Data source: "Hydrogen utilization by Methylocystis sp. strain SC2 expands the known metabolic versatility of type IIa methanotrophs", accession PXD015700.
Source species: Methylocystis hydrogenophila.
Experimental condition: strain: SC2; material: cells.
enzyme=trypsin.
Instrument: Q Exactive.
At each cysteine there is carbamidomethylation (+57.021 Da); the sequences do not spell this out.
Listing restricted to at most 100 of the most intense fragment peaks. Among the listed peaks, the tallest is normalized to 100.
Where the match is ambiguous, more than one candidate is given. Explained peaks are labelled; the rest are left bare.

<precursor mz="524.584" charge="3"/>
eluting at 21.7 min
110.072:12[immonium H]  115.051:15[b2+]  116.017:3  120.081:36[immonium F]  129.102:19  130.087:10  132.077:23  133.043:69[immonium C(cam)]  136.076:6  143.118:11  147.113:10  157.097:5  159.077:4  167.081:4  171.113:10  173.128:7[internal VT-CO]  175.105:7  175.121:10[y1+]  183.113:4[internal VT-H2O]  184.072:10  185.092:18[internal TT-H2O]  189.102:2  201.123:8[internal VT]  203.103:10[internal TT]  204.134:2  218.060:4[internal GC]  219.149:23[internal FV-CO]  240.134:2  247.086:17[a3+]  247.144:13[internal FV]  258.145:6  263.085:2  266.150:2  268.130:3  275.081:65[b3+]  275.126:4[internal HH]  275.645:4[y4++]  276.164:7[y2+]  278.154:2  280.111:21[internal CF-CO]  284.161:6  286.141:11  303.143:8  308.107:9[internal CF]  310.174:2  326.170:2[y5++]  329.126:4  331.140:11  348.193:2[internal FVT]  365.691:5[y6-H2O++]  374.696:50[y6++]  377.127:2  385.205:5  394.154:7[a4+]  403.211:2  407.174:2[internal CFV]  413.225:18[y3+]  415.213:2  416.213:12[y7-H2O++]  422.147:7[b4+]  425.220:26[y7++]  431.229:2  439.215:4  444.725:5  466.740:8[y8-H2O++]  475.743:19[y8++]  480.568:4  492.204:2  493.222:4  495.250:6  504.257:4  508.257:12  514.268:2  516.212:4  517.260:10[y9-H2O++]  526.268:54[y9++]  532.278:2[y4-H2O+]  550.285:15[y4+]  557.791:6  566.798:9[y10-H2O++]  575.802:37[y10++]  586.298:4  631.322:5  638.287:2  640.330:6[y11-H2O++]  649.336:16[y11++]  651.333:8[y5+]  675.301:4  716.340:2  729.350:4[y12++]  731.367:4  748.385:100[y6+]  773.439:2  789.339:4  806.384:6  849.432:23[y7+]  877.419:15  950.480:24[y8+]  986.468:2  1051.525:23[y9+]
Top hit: GGCFVTTTPTHHTR (confidence 99%)
Modifications: only the fixed ones
Molecular formula: C66H102N22O21S
Calculated mass: 1570.7311 Da
Protein: Uncharacterized protein (EHO51_00880, A0A3G8M0I6)
Location: 57-70
Neutral mass: 1570.730 Da
Order not fixed by the main ion series: none